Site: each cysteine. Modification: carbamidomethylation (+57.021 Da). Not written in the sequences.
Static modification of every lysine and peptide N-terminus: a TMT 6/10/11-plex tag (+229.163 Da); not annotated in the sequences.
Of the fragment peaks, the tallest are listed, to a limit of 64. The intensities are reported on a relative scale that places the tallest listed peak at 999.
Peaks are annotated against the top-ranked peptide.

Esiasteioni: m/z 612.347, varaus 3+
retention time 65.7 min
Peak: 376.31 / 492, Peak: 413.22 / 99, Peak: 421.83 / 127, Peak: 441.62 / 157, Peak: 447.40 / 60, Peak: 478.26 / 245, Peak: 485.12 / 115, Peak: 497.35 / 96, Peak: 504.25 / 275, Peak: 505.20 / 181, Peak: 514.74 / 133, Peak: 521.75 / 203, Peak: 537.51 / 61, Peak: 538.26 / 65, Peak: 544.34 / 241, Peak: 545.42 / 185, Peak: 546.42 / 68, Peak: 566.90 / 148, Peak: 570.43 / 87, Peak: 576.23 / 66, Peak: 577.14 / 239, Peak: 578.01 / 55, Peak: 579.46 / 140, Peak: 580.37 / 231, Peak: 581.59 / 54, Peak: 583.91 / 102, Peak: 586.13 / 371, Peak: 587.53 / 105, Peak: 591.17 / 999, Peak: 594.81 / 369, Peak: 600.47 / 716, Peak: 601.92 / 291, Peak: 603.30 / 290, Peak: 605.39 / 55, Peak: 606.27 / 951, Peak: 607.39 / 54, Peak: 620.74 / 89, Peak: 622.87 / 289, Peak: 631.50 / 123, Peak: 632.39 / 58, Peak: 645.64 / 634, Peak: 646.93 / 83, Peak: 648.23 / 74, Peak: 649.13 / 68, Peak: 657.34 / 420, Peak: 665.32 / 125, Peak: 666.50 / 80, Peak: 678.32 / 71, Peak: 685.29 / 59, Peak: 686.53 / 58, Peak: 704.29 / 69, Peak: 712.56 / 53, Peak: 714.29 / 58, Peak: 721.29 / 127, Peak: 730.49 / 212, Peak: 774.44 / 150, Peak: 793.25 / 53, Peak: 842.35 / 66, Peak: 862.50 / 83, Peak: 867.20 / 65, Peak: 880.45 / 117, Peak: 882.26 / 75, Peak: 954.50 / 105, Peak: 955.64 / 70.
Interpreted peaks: y1 = 376.31, y2 = 504.25, y3 = 591.17, y4 = 678.32, y5 = 793.25, y6 = 880.45, b4 = 586.13, b5 = 714.29, b6 = 842.35, b6(2+) = 421.83, b7(2+) = 478.26, b8(2+) = 521.75, b9(2+) = 579.46, b10(2+) = 622.87, b12(2+) = 730.49, b9-H2O(2+) = 570.43, b11-H2O(2+) = 657.34, y7(2+) or b3-H2O = 497.35, p-H2O(3+) = 606.27
Proposed peptide: LATAQQLSDSSQK [99%]
Mods: only the fixed ones
Formula: C72[13C]8H137N19[15N]2O27
Theoretical neutral mass: 1834.0202 Da
Explained intensity: 45%
Cleavages seen: 9 of 12
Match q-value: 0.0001
Source protein: Rho GTPase-activating protein 20 (Arhgap20, Q6IFT4)
Residues: 314-326
Species: Mus musculus
Residues the ladder does not order: L1-A4

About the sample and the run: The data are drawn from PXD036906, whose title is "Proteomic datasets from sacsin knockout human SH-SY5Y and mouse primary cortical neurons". The sample is from Mus musculus. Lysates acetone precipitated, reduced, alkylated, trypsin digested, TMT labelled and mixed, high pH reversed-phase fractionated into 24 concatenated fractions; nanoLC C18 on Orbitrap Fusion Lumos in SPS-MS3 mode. The protein sample was treated with trypsin for digestion. Fragmentation by CID. Expect fragment mass errors of up to 0.5 m/z.